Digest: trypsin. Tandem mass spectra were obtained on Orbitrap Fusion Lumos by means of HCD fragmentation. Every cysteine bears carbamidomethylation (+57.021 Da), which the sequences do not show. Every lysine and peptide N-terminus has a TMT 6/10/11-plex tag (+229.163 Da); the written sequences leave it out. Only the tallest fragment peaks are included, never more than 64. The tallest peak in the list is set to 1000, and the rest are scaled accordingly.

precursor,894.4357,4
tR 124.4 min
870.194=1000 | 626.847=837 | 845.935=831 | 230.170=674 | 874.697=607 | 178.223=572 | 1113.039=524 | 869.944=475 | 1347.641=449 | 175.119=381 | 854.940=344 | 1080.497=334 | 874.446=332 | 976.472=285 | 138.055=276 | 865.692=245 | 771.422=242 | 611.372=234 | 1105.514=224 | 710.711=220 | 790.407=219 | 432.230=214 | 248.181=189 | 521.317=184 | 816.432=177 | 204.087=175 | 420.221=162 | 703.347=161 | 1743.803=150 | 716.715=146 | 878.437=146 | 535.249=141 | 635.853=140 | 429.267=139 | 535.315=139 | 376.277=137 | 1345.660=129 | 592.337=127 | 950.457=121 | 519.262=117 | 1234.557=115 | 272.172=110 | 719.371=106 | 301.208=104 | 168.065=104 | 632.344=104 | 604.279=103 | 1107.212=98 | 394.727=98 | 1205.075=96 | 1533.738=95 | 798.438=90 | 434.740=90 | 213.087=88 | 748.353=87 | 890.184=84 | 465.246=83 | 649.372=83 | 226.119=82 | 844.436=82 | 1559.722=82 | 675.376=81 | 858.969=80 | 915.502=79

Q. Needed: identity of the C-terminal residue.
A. That is arginine (R).

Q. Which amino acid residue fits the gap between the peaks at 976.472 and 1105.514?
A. Gap: 129.042 | Match: glutamate (E) | Residue mass: 129.043

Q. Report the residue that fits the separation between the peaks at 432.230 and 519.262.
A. The spacing comes out at 87.032. That corresponds to serine (S), residue mass 87.032.

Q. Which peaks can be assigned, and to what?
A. [(175.119, "y(1)+"), (719.371, "y(6)+"), (790.407, "y(7)+"), (976.472, "y(9)+"), (1105.514, "y(10)+"), (1234.557, "y(11)+"), (1347.641, "y(12)+"), (1559.722, "y(14)+"), (1743.803, "y(16)+"), (950.457, "y(17)++"), (1113.039, "y(20)++"), (432.230, "b(2)+"), (519.262, "b(3)+"), (632.344, "b(4)+"), (394.727, "b(5)++"), (535.315, "b(8)++"), (592.337, "b(9)++"), (771.422, "b(5)-NH3+"), (434.740, "b(6)-NH3++"), (626.847, "b(10)-H3PO4++"), (675.376, "b(11)-H3PO4++"), (869.944, "precursor-H3PO4++++"), (890.184, "precursor-NH3++++"), (230.170, "tag ion"), (870.194, "precursor-H3PO4++++ 13C")]

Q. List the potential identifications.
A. SDSLRPALNS(ph)PVERPSPDLEEGEASVQTER (confidence 0.98)

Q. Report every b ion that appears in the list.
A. b2, b3, b4, b5, b8 and b9.